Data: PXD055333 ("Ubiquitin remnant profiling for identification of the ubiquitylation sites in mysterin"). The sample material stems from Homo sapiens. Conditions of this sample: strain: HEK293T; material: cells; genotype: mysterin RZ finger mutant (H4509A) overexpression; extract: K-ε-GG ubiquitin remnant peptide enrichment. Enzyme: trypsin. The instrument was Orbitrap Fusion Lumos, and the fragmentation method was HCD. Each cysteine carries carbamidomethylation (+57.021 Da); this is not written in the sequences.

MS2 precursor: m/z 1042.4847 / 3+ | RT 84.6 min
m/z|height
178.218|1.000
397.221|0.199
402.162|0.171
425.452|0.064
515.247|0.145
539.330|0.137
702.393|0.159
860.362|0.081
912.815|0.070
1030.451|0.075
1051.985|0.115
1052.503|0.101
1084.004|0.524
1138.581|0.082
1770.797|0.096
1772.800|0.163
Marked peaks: {"539.330": "y5+", "702.393": "y6+ +Y", "1770.797": "y15+", "1084.004": "y18++ +PGK[+114.0429]", "402.162": "b5+", "515.247": "b6+ +I", "397.221": "internal PGK[+114.0429]"}
Putative IDs:
1. SGDAAIVDMVPGK[+114.0429]PM[+15.9949]CVESFSDYPPLGR (weak, 60%)
Precursor neutral mass: 3124.432 Da